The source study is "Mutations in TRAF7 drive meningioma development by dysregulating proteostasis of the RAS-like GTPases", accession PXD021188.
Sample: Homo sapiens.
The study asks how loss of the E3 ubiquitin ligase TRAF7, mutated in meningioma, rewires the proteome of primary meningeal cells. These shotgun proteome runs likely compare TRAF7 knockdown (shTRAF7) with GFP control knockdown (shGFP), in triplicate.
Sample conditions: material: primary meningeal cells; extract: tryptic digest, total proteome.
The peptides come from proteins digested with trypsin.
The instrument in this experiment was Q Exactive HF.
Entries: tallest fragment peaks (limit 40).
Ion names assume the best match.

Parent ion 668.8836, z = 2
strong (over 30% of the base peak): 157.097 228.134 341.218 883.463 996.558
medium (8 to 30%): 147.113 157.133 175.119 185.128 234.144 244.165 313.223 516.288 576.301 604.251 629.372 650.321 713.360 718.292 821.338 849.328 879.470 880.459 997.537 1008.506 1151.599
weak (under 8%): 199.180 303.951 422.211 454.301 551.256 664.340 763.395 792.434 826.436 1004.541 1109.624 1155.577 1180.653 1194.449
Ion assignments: 175.119: y1, 228.134: b2, 313.223: a3, 341.218: b3, 454.301: b4, 883.463: y6, 1109.624: y8
Plausible peptides:
  QVLLNM(ox)RKYR, probability 90%
Modified residues: oxidation on M6 | Mass error: +6.1 ppm | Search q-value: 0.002 | Measured neutral mass: 1335.753 Da | Stretches of unproven order: Q1-V2, N5-Y9